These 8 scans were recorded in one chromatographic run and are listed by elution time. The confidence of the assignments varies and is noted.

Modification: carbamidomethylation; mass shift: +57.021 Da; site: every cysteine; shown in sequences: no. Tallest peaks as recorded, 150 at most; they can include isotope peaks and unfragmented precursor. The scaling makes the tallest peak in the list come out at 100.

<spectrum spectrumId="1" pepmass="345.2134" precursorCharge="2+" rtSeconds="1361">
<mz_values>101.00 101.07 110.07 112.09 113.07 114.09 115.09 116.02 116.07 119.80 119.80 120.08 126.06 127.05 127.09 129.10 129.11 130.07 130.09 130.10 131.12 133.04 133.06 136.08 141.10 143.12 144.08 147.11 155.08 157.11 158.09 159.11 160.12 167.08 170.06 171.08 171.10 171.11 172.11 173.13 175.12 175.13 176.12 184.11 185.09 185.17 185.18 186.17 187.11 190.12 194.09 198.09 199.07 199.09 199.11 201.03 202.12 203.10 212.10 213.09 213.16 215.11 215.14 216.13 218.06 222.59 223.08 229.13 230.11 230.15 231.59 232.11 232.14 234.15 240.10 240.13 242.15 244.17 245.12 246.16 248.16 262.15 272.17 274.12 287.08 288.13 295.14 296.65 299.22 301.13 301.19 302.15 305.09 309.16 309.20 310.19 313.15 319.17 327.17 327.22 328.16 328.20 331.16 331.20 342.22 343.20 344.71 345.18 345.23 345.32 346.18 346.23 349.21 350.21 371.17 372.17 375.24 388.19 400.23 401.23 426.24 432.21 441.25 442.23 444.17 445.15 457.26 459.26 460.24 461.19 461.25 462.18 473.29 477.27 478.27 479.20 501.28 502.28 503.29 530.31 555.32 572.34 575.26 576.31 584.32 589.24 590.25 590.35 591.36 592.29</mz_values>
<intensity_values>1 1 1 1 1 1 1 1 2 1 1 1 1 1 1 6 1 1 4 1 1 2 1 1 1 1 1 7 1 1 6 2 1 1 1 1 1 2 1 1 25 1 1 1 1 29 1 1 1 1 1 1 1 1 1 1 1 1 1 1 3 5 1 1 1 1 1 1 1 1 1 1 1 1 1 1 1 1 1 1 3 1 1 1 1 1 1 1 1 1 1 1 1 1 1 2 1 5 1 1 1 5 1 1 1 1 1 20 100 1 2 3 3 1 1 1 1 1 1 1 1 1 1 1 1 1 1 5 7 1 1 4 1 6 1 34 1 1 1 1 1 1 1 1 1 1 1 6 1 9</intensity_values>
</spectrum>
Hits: none found

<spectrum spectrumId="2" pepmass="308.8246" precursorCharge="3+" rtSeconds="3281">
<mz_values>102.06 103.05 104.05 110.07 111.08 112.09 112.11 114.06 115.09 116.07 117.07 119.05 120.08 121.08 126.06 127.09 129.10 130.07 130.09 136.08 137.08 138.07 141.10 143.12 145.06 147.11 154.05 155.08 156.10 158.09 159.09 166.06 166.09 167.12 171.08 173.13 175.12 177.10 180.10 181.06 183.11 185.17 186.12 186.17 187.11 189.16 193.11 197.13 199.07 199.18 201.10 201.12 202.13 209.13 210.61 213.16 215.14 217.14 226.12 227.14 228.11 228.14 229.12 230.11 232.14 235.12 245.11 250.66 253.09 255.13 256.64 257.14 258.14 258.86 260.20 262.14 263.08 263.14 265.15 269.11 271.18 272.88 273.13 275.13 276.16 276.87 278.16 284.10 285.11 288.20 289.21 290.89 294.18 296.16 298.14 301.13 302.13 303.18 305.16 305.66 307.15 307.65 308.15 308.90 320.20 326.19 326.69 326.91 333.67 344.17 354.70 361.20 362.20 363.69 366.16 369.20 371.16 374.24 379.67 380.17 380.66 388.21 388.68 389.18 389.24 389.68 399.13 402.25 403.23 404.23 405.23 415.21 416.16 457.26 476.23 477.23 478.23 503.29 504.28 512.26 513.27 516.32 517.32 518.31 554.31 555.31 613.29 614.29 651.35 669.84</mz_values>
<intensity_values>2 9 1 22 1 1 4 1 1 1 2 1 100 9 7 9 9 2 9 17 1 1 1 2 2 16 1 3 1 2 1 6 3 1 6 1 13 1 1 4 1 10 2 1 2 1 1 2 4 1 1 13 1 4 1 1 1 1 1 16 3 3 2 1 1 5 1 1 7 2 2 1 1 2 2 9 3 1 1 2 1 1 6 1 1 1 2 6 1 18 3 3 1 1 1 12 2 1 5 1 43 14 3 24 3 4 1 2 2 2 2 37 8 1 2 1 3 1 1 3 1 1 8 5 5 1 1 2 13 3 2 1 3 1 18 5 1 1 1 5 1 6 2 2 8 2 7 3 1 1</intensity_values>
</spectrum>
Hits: no confident match

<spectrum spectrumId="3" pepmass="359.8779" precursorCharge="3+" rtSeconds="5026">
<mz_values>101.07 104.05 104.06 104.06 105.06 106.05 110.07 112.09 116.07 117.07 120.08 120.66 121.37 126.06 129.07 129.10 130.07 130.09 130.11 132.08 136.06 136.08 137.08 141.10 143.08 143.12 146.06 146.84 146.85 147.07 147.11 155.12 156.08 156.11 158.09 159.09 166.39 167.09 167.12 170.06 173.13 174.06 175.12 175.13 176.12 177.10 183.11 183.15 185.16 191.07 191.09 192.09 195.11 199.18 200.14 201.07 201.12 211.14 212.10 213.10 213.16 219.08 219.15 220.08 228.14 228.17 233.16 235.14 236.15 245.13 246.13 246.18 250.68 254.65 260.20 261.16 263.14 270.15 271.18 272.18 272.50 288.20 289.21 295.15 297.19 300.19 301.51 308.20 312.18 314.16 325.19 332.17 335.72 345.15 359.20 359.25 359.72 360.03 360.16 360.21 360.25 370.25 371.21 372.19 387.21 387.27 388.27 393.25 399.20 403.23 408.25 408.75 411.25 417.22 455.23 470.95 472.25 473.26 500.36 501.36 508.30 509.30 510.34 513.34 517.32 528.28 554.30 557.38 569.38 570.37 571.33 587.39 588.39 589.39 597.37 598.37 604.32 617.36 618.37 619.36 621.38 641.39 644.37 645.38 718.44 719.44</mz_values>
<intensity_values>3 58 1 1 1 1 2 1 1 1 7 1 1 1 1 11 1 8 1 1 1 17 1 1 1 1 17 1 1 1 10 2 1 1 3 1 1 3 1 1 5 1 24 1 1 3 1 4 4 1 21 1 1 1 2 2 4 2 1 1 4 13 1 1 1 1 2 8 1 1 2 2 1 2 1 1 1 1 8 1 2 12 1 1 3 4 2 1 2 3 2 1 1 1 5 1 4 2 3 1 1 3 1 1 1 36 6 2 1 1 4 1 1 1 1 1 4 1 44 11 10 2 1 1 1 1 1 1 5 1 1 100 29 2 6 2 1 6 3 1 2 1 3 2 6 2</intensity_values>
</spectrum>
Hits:
1) YVPPLPVHR - probable, 90%
Peak annotations: 110.07 -> Imm-H; 112.09 -> Imm-R-NH3; 136.08 -> Imm-Y; 137.08 -> Imm-Y M+1; 158.09 -> y1-NH3; 175.12 -> y1; 176.12 -> y1 M+1; 235.14 -> a2; 236.15 -> a2 M+1; 245.13 -> b2-H2O; 254.65 -> y4 2+; 263.14 -> b2; 272.50 -> y7 3+; 295.15 -> y2-NH3; 312.18 -> y2; 408.25 -> y7 2+; 408.75 -> y7 2+ M+1; 411.25 -> y3; 508.30 -> y4; 509.30 -> y4 M+1; 621.38 -> y5; 718.44 -> y6; 719.44 -> y6 M+1

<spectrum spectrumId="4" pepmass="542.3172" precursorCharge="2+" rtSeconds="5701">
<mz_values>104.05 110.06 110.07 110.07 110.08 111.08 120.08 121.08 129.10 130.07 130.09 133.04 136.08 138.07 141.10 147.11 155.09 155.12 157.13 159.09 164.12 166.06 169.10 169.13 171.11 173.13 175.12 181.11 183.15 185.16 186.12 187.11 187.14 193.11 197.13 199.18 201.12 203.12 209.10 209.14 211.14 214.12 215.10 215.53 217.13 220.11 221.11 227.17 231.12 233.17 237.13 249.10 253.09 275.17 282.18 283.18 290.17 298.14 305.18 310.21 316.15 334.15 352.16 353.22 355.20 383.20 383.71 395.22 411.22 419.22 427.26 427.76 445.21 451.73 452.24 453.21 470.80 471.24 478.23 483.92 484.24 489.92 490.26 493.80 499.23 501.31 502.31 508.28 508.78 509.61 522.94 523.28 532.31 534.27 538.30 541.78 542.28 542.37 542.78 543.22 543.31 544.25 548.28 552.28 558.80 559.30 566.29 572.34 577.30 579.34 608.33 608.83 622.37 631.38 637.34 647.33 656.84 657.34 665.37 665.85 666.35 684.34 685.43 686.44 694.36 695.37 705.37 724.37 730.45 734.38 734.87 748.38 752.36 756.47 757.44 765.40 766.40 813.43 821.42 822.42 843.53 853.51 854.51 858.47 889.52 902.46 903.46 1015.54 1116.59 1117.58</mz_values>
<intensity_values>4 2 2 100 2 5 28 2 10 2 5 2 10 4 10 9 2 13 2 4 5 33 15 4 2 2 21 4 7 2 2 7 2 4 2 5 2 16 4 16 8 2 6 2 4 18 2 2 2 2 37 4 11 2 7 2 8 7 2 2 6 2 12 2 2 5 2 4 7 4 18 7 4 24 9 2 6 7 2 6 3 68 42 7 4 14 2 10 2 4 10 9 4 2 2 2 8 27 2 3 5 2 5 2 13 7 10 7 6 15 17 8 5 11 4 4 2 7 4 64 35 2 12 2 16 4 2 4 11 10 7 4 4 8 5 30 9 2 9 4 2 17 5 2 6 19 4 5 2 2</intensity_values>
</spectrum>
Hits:
1) VMPALAPVGTK - probable, 90%
Peak annotations: 104.05 -> Imm-M; 129.10 -> y1-H2O; 130.09 -> y1-NH3; 147.11 -> y1; 203.12 -> a2; 231.12 -> b2; 305.18 -> y3; 427.26 -> y9 2+; 427.76 -> y9 2+ M+1; 501.31 -> y5; 502.31 -> y5 M+1; 572.34 -> y6; 685.43 -> y7; 686.44 -> y7 M+1; 756.47 -> y8; 853.51 -> y9; 854.51 -> y9 M+1
Further peaks fit a co-eluting peptide: FNPFVTSDR (2+, m/z 541.77): 175.12 -> y1; 478.23 -> y4; 577.30 -> y5; 724.37 -> y6; 821.42 -> y7

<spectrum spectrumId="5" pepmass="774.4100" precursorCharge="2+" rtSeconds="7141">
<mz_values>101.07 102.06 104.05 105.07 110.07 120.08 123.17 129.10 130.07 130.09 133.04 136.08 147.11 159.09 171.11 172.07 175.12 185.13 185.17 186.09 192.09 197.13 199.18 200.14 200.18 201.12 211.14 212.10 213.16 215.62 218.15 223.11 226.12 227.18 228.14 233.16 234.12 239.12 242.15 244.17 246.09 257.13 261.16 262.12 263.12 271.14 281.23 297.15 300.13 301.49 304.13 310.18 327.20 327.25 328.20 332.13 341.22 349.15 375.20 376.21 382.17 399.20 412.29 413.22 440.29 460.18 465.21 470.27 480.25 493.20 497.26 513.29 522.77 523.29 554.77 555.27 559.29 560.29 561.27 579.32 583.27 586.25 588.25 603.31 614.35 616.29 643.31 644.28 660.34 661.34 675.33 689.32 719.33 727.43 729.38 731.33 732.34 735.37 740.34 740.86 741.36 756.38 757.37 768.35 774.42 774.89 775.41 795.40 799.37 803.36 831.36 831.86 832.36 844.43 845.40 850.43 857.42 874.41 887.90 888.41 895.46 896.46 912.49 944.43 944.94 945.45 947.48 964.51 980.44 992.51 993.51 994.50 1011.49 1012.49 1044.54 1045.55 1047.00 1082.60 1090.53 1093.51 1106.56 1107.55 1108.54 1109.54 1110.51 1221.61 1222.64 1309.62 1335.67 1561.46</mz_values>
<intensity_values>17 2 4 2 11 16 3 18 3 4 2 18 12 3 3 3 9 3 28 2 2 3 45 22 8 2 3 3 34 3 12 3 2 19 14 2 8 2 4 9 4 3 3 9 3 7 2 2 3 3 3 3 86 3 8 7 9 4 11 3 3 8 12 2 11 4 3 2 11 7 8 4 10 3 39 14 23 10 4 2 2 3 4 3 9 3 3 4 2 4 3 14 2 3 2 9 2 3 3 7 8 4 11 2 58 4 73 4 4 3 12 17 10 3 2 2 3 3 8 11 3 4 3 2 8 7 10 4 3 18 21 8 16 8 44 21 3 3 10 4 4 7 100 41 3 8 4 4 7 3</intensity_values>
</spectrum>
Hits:
1) VLNLPPNTIM[+15.9949]EYK - favoured, 80%
Peak annotations: 102.06 -> Imm-E; 104.05 -> Imm-M; 129.10 -> y1-H2O; 130.09 -> y1-NH3; 136.08 -> Imm-Y; 147.11 -> y1; 185.17 -> a2; 213.16 -> b2; 310.18 -> y2; 327.20 -> b3; 328.20 -> b3 M+1; 341.22 -> int. LNL; 412.29 -> a4; 440.29 -> b4; 522.77 -> y9-CH4SO 2+; 523.29 -> int. PPNTI; 554.77 -> y9 2+; 555.27 -> y9 2+ M+1; 586.25 -> y4; 774.42 -> precursor 2+; 1011.49 -> y8; 1012.49 -> y8 M+1; 1044.54 -> y9-CH4SO; 1045.55 -> y9-CH4SO M+1; 1090.53 -> y9-H2O; 1108.54 -> y9; 1109.54 -> y9 M+1; 1221.61 -> y10; 1335.67 -> y11

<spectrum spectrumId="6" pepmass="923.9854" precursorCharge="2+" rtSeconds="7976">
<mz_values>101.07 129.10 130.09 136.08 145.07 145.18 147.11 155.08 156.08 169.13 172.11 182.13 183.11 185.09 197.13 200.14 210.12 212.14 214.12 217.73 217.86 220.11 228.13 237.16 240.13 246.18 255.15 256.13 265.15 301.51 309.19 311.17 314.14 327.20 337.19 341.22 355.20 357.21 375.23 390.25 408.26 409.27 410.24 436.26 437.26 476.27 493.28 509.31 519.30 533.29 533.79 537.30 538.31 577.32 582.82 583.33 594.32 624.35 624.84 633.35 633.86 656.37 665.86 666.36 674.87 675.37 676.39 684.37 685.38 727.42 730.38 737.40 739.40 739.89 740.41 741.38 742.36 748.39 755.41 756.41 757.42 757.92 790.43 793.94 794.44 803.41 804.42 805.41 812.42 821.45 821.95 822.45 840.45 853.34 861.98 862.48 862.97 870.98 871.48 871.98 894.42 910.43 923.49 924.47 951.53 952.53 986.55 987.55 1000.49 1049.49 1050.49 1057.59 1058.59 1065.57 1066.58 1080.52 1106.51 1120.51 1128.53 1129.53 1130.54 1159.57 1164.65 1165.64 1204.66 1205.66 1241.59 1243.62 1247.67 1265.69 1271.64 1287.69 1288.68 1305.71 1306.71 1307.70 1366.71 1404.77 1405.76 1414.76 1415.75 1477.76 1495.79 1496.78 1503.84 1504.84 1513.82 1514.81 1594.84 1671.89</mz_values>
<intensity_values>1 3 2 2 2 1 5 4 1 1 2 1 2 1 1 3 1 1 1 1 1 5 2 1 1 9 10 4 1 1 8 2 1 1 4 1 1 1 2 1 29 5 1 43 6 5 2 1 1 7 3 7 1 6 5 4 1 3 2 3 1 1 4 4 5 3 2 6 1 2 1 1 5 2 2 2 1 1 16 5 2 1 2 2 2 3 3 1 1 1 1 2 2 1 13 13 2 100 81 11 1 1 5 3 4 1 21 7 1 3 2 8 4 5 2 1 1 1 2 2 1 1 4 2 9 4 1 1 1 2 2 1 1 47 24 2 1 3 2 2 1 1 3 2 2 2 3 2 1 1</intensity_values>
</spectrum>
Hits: unknown

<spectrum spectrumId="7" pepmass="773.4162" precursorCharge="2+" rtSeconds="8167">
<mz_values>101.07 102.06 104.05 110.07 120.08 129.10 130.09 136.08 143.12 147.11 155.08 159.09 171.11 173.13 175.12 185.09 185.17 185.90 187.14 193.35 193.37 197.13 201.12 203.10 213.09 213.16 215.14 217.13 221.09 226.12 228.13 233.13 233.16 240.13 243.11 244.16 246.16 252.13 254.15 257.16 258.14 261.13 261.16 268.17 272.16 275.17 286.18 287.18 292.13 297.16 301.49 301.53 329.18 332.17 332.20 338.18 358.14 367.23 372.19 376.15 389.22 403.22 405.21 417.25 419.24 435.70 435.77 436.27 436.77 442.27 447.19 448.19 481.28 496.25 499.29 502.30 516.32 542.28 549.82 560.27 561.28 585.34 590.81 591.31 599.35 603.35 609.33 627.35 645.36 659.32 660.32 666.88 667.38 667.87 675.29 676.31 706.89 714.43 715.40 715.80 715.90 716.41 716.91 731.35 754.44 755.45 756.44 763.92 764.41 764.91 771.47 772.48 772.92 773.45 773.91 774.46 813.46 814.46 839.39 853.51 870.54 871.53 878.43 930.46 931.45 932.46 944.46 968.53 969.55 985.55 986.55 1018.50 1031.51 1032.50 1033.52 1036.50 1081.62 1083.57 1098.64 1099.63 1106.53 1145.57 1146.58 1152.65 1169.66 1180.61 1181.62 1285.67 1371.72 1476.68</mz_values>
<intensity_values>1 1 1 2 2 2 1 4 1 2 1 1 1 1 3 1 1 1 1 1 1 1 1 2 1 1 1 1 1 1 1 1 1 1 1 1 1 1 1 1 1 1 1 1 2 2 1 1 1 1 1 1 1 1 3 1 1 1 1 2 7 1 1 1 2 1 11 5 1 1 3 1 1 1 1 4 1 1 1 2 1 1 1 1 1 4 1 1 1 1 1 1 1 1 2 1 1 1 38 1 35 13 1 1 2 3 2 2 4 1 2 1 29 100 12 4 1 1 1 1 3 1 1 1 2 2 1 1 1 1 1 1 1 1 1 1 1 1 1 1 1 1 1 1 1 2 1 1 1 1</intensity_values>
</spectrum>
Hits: no peptide assigned
Some peaks fit a peptide that may have been co-isolated: DPYALDVPVRPFR (2+, m/z 772.92): 175.12 -> y1; 213.09 -> b2; 376.15 -> b3; 419.24 -> y3; 447.19 -> b4; 560.27 -> b5; 771.47 -> y6; 985.55 -> y8; 1098.64 -> y9

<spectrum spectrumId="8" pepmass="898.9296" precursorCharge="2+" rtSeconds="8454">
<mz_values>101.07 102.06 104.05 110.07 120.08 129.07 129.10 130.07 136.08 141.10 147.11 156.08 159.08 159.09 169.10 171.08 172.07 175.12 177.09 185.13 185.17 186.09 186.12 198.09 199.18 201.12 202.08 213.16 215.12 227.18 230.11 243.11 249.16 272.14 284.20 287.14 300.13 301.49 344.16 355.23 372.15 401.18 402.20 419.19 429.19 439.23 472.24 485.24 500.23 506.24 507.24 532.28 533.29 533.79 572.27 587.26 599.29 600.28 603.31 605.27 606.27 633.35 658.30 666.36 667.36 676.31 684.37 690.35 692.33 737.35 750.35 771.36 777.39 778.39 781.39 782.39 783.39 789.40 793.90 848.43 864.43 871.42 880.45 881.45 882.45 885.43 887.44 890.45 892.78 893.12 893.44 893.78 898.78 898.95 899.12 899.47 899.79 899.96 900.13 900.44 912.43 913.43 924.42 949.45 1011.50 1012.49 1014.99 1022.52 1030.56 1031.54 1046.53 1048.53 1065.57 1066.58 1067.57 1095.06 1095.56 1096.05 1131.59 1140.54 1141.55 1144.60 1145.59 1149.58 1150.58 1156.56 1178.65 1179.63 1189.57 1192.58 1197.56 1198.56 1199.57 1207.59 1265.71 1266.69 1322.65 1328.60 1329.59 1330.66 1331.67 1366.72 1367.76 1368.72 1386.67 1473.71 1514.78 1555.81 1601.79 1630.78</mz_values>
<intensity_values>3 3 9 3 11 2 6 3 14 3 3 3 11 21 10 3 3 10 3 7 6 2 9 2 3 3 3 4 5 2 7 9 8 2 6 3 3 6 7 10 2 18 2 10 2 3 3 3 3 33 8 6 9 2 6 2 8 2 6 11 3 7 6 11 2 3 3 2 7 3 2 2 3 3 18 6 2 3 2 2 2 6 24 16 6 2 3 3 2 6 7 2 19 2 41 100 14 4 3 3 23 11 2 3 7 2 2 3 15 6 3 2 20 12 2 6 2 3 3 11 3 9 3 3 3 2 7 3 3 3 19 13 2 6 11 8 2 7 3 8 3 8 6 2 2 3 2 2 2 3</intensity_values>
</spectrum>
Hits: no confident match

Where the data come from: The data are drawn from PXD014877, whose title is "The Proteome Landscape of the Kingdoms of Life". Sample details: organism: Gallus gallus; fraction: high-pH fraction 7. The peptides come from proteins digested with trypsin. For these measurements the instrument was Q Exactive and fragmentation was done by HCD.